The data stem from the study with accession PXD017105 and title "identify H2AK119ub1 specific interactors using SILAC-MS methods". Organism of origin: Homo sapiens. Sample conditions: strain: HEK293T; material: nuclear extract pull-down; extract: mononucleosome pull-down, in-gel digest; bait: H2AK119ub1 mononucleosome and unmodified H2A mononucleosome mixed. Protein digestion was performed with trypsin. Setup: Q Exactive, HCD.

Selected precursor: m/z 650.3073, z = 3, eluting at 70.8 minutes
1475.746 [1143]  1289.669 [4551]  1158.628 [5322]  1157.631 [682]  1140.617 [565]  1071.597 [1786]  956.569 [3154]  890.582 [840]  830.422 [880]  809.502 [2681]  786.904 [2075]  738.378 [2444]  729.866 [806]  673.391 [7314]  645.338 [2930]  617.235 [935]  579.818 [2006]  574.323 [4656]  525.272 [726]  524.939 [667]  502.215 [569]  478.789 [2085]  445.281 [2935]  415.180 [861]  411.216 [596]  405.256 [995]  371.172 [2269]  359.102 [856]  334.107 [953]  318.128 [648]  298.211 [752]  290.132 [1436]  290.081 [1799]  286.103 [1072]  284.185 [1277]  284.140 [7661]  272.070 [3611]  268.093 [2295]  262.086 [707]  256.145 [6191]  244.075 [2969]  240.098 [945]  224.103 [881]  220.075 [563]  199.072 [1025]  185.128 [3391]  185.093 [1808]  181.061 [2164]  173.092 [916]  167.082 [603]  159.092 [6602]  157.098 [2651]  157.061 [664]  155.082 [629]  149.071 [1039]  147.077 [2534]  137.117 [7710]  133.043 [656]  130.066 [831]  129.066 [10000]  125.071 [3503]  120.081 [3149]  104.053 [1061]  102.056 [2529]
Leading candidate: EC(+57.02)SPWMSDFK(+8.01)VEFLR(+10.01)
Match probability: 0.99
Elemental formula: C75[13C]12H127N15[15N]6O25S2 | Calculated monoisotopic mass: 1947.8978 Da | Explained intensity: 71% | Bond coverage: 13 of 14 | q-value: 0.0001 | Protein: DNA-dependent protein kinase catalytic subunit (PRKDC, P78527) | Position in protein: 3682-3696 | Taxon: Homo sapiens | Order taken from the database: E1-C2
Marked peaks:
185.13 y1+ +R(+10.01)
298.21 y2+ +L
445.28 y3+ +F
574.32 y4+ +E
673.39 y5+ +V
809.50 y6+ +K(+8.01)
405.26 y6++
956.57 y7+ +F
478.79 y7++
1071.60 y8+ +D
1158.63 y9+ +S
579.82 y9++
1289.67 y10+ +M
645.34 y10++
1475.75 y11+ +W
738.38 y11++
786.90 y12++ +P
524.94 y12+++
830.42 y13++ +S
290.08 b2+ +EC(+57.02)
1140.62 y9-H2O+
729.87 y11-NH3++
272.07 b2-H2O+
359.10 b3-H2O+
102.06 a1+
262.09 a2+
157.10 internal SP-CO
167.08 internal SP-H2O
185.09 internal SP
256.15 internal PW-CO
284.14 internal PW
284.19 internal FK(+8.01)
290.13 internal WM-CO
318.13 internal WM
334.11 internal MSD
371.17 internal SPW
415.18 internal PWM
502.22 internal SPWM
617.24 internal PWMSD
104.05 Imm-M
120.08 Imm-F
133.04 Imm-C(cam)
159.09 Imm-W
525.27 y12+++ isotope